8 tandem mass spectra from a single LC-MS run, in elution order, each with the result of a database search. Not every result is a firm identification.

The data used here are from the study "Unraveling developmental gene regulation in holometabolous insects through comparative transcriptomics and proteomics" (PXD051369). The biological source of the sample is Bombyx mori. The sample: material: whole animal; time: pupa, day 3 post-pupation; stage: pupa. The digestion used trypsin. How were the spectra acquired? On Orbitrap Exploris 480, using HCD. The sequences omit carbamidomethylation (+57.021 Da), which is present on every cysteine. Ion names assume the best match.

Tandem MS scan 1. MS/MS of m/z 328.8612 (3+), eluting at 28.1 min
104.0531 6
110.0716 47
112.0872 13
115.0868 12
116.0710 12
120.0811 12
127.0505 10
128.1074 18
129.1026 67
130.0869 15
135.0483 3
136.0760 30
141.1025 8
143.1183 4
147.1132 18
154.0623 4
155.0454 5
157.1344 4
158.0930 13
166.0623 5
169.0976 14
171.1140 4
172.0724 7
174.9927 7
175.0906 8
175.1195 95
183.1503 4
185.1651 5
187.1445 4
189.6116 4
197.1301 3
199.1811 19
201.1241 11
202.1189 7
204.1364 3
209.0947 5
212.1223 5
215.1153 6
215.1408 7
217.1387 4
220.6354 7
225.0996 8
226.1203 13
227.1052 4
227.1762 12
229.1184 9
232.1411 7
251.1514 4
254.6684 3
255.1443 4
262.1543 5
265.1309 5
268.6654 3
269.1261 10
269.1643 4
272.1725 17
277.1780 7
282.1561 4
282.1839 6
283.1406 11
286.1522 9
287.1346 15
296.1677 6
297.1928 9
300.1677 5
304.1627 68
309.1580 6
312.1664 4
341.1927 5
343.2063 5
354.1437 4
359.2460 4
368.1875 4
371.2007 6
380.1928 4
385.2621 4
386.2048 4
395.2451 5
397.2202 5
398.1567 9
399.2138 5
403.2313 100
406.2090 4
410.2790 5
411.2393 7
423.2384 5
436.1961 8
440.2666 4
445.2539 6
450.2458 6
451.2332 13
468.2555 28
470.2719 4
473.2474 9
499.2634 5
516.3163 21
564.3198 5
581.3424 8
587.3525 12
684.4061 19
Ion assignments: 112.0872 imm R-17; 141.1025 internal-PA-28; 154.0623 b2-18; 155.0454 b2-17; 158.0930 y1-17; 169.0976 internal-PA; 172.0724 b2; 175.1195 y1; 201.1241 internal-VE-28; 202.1189 y3^2; 226.1203 b5-17^2; 229.1184 internal-VE; 272.1725 a3; 282.1561 b3-18; 282.1839 internal-PAL; 283.1406 b3-17; 286.1522 y2-18; 287.1346 y2-17; 297.1928 internal-KPA; 300.1677 b3; 304.1627 y2; 380.1928 b4-17; 386.2048 y3-17; 397.2202 b4; 403.2313 y3; 410.2790 internal-KPAL; 411.2393 internal-NKPA; 440.2666 a5; 450.2458 b5-18; 451.2332 b5-17; 468.2555 b5; 516.3163 y4; 564.3198 b6-17; 581.3424 b6; 587.3525 y5; 684.4061 y6
Candidate: GNKPALVER picked at isotope +1
ID confidence: 99%
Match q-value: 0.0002 | Order not fixed by the main ion series: G1-N2

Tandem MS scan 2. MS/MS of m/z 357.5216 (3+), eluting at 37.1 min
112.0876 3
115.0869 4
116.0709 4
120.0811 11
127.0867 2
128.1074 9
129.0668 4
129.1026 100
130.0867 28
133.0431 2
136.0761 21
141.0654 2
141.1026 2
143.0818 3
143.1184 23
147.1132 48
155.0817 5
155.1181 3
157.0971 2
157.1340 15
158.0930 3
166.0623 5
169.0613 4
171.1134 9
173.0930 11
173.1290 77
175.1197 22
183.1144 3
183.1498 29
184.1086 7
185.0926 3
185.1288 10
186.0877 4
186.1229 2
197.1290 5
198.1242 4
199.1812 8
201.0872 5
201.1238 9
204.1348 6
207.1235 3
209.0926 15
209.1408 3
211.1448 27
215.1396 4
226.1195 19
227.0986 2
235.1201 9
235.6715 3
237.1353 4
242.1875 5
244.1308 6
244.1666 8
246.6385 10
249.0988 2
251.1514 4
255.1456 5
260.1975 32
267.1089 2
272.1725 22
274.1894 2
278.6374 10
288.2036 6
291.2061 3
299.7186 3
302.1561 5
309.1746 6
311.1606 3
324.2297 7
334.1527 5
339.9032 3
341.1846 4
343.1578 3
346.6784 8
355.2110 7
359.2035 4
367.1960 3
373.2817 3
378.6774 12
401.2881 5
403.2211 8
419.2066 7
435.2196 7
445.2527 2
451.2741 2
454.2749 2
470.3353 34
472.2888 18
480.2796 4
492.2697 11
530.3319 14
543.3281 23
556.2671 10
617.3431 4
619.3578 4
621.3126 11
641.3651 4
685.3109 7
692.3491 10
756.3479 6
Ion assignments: 112.0876 imm R-17; 158.0930 y1-17; 173.1290 a2; 175.1197 y1; 183.1144 b2-18; 201.1238 b2; 246.6385 y4-64^2; 255.1456 y2-17; 272.1725 y2; 278.6374 y4^2; 311.1606 y5-64^2; 334.1527 y5-18^2; 343.1578 y5^2; 346.6784 y6-64^2; 355.2110 y3-64; 378.6774 y6^2; 403.2211 y7-64^2; 419.2066 y3; 435.2196 y7^2; 492.2697 y4-64; 556.2671 y4; 621.3126 y5-64; 685.3109 y5; 692.3491 y6-64; 756.3479 y6
Candidate: SLLAEHM(ox)PR picked at isotope +1
ID confidence: 95%
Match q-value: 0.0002 | Order not fixed by the main ion series: S1-L2

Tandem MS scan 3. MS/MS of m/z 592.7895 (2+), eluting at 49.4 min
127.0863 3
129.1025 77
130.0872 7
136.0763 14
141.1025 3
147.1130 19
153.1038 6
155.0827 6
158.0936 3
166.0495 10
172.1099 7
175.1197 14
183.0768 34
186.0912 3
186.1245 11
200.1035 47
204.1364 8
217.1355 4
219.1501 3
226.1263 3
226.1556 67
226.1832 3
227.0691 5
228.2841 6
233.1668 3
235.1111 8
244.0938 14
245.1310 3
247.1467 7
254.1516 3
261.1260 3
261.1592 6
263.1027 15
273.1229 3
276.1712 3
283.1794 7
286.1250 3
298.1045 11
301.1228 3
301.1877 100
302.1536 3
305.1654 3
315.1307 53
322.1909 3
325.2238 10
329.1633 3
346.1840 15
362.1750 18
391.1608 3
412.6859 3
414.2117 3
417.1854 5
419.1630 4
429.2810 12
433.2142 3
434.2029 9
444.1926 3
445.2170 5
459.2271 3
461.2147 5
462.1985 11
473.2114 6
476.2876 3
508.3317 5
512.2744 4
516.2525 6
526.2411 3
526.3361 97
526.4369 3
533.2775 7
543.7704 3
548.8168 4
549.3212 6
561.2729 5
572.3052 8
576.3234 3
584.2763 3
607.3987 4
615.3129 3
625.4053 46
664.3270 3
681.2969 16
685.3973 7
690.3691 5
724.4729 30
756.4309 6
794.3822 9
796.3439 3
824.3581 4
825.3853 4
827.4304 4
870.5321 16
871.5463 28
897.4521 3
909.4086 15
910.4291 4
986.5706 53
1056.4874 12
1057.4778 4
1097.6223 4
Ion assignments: 136.0763 imm Y; 158.0936 y1-17; 175.1197 y1; 276.1712 b2; 346.1840 y3; 461.2147 y4; 584.2763 precursor-17^2; 681.2969 y6; 794.3822 y7; 909.4086 y8; 1056.4874 y9
Candidate: KFDIGYN(deam)GNR
ID confidence: 90%
Precursor mass error: +1.9 ppm | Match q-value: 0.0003 | Order not fixed by the main ion series: G5-Y6, G8-N9

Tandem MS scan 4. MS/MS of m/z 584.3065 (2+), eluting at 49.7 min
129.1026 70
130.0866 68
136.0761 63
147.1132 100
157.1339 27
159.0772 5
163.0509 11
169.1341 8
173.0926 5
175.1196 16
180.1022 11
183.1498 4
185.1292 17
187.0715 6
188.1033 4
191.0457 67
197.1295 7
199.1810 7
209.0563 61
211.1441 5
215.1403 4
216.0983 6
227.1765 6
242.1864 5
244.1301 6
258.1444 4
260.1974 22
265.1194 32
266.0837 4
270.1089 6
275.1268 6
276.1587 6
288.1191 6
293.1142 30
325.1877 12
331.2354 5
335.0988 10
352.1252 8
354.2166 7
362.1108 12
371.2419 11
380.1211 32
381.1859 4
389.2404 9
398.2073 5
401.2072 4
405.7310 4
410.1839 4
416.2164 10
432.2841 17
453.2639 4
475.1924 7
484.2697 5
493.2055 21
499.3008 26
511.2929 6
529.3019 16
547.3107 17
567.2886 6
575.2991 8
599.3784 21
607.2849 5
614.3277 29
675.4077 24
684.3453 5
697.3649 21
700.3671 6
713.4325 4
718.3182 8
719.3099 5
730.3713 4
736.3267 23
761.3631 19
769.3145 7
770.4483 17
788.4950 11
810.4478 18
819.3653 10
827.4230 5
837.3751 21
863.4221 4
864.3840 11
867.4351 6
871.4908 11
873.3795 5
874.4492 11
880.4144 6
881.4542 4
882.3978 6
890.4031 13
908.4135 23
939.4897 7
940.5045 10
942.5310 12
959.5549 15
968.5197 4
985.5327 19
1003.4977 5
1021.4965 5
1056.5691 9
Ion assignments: 129.1026 y1-18; 130.0866 y1-17; 147.1132 y1; 157.1339 internal-AI-28; 173.0926 internal-TA; 185.1292 internal-AI; 191.0457 b2-18; 209.0563 b2; 242.1864 y2-18; 244.1301 internal-KD; 260.1974 y2; 270.1089 internal-DTA-18; 288.1191 internal-DTA; 331.2354 y3; 352.1252 a4; 362.1108 b4-18; 380.1211 b4; 401.2072 internal-DTAI; 410.1839 b8-18^2; 416.2164 internal-KDTA; 432.2841 y4; 475.1924 b5-18; 493.2055 b5; 529.3019 y5-18; 547.3107 y5; 575.2991 precursor-18^2; 675.4077 y6; 718.3182 b7-18; 736.3267 b7; 788.4950 y7; 819.3653 b8-18; 837.3751 b8; 880.4144 a9; 890.4031 b9-18; 908.4135 b9; 942.5310 y9-17; 959.5549 y9; 1021.4965 b10
Candidate: EGGNLKDTAIK, carrying a sodium ion in place of a proton (+21.982 Da) at an undetermined site
ID confidence: 90%

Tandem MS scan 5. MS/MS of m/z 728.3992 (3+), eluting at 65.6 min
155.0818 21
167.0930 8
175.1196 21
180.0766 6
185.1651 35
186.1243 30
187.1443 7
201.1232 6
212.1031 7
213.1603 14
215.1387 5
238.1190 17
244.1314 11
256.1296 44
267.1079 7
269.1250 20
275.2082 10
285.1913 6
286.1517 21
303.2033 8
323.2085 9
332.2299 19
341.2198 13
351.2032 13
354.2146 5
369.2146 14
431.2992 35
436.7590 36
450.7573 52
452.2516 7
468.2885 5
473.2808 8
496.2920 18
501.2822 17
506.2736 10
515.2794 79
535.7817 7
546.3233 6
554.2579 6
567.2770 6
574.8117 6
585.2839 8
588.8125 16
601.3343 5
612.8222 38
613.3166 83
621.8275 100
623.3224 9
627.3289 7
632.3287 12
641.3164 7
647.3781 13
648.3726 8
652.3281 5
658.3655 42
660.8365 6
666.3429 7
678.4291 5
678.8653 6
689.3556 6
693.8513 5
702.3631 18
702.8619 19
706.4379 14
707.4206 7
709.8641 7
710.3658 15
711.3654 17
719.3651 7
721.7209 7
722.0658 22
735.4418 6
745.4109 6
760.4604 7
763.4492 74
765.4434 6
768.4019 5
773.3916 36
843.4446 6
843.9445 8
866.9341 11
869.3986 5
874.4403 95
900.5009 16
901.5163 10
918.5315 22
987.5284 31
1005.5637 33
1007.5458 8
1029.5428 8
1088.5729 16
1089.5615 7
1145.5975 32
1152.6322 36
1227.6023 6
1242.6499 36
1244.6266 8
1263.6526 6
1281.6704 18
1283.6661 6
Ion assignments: 186.1243 internal-GK; 187.1443 internal-TI-28; 215.1387 internal-TI; 267.1079 internal-HE; 269.1250 b2-17; 275.2082 y2; 285.1913 internal-VGK; 286.1517 b2; 332.2299 y3; 431.2992 y4; 450.7573 b8^2; 496.2920 b4; 506.2736 b9-18^2; 515.2794 b9^2; 546.3233 y5; 588.8125 b10^2; 623.3224 b11-18^2; 632.3287 b11^2; 647.3781 y6; 652.3281 b12-17^2; 660.8365 b12^2; 678.4291 a6; 702.3631 b13-18^2; 702.8619 b13-17^2; 706.4379 b6; 709.8641 y13^2; 710.3658 y13^2+i; 711.3654 b13^2; 721.7209 precursor-18^3; 722.0658 precursor-17^3; 760.4604 y7; 763.4492 b7; 843.4446 y16^2; 843.9445 y16^2+i; 866.9341 b16-18^2; 900.5009 b8; 901.5163 y9-17; 918.5315 y9; 1005.5637 y10; 1029.5428 b9; 1152.6322 y11; 1263.6526 b11; 1281.6704 y12
Candidate: ERPLPLGHEFSGTITDVGKK picked at isotope +2
ID confidence: 99%
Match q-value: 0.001 | Order not fixed by the main ion series: E1-R2, P3-L4, P5-L6

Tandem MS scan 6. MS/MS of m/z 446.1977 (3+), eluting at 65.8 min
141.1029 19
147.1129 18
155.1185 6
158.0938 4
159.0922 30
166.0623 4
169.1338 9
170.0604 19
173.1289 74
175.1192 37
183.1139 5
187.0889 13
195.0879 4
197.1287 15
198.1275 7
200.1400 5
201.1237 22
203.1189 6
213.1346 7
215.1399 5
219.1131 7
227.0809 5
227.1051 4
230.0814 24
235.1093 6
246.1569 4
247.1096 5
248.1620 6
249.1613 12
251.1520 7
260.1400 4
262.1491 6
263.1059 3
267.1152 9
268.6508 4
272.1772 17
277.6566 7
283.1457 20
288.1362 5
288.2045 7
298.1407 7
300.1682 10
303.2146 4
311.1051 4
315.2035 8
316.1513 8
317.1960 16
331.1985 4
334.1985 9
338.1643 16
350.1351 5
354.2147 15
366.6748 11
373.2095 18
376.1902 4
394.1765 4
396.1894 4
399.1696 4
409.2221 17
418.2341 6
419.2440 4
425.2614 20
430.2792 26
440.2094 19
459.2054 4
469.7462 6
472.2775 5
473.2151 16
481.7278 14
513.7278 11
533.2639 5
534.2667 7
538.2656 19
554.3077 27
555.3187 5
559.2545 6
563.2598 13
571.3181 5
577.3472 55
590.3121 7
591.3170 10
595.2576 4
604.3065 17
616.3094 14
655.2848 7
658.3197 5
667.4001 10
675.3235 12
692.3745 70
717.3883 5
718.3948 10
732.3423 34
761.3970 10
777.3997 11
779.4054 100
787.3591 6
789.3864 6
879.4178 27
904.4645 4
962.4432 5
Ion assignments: 158.0938 y1-17; 175.1192 y1; 262.1491 y2; 283.1457 a2; 338.1643 y5^2; 366.6748 y6^2; 394.1765 b3-64; 409.2221 y3; 440.2094 y7^2; 481.7278 y8-64^2; 513.7278 y8^2; 538.2656 y4; 563.2598 y9-64^2; 595.2576 y9^2; 675.3235 y5; 732.3423 y6; 879.4178 y7; 962.4432 y8-64
Candidate: FYM(ox)FGHEFSR
ID confidence: 99%
Precursor mass error: +0.5 ppm | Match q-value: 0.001 | Peptide ends: one end was not made by the enzyme | Order not fixed by the main ion series: none

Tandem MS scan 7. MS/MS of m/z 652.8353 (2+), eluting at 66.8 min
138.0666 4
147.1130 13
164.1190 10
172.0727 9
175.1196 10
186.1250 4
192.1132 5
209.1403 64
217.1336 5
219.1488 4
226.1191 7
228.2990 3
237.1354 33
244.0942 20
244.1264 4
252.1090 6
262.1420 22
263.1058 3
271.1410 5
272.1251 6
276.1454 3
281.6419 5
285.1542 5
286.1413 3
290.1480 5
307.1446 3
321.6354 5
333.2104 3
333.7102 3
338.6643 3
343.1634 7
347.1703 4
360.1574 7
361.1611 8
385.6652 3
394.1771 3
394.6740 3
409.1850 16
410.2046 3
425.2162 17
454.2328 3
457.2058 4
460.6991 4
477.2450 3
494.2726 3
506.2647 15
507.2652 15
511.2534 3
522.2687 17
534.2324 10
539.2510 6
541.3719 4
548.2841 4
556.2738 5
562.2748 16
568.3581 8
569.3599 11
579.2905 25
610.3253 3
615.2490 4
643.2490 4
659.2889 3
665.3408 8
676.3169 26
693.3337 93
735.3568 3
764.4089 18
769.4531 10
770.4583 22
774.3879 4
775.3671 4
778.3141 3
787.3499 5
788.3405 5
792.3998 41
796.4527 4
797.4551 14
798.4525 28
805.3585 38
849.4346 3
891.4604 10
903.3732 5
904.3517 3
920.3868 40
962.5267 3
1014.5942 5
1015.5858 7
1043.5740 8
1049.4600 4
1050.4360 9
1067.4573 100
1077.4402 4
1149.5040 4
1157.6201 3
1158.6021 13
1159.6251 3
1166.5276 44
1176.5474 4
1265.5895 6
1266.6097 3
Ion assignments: none made
Candidate: no peptide assigned

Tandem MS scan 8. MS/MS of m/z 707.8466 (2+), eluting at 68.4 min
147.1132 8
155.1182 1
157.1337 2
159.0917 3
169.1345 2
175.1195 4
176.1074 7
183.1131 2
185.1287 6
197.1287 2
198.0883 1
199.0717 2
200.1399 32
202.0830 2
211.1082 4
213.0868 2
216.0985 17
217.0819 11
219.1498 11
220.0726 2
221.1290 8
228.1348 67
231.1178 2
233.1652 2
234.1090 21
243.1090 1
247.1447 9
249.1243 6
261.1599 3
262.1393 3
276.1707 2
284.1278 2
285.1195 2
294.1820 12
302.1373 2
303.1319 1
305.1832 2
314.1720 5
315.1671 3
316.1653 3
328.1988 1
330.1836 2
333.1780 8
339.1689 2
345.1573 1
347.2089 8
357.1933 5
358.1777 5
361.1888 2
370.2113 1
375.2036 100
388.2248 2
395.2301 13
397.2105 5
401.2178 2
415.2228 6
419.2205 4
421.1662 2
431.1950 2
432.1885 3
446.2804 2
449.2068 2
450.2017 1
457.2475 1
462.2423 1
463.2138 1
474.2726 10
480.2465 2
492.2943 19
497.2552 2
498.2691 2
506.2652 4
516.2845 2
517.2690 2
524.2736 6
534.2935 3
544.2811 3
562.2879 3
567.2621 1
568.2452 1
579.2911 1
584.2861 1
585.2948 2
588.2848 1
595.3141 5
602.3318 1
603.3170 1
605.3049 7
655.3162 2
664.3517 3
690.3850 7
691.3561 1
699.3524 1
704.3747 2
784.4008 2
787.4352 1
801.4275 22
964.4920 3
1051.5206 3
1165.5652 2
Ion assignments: 147.1132 y1; 159.0917 imm W; 200.1399 y2-18; 221.1290 a2; 249.1243 b2; 305.1832 y3; 345.1573 b3-18; 401.2178 y7^2; 432.1885 b4-18; 450.2017 b4; 588.2848 y5-17; 605.3049 y5; 704.3747 y6; 784.4008 y7-17; 801.4275 y7; 964.4920 y8; 1051.5206 y9; 1165.5652 y10
Candidate: FTNSYPVWNSAK picked at isotope +1
ID confidence: 90%
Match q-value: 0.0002 | Order not fixed by the main ion series: F1-T2, W8-N9, S10-A11